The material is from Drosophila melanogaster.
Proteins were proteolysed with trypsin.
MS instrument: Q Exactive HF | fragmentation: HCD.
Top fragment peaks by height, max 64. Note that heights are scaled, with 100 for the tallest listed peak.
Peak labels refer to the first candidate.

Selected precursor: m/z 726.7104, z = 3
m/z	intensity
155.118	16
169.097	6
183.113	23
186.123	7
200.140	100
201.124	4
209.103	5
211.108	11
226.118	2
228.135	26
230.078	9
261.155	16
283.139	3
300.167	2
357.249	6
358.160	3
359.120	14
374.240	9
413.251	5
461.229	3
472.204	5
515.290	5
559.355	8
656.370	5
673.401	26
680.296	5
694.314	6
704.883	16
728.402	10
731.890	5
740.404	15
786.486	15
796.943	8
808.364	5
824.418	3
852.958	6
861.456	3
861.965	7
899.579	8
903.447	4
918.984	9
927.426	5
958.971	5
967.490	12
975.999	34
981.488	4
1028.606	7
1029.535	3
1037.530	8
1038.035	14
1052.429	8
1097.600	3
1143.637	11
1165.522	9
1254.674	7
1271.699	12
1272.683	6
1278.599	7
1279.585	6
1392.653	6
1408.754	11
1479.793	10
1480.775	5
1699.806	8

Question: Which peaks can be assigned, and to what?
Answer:
200.140: a2
209.103: internal-AH
211.108: b2-NH3
228.135: b2
230.078: internal-ND
261.155: y2
300.167: internal-NK(+57.02)
358.160: internal-DEI
359.120: internal-NDE
374.240: y3
413.251: internal-INK(+57.02)
472.204: internal-LNDE
559.355: y4
656.370: y5-NH3
673.401: y5
704.883: y11++
731.890: y12-NH3++
740.404: y12++
786.486: y6
796.943: y13++
852.958: y14-NH3++
861.456: y14++
899.579: y7
918.984: y15++
967.490: y16-NH3++
975.999: y16++
1028.606: y8
1143.637: y9
1254.674: y10-NH3
1271.699: y10
1392.653: b12
1408.754: y11
1479.793: y12

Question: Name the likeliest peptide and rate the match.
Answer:
  NLNDEIAHQDELINK(+57.02)LNK (probable)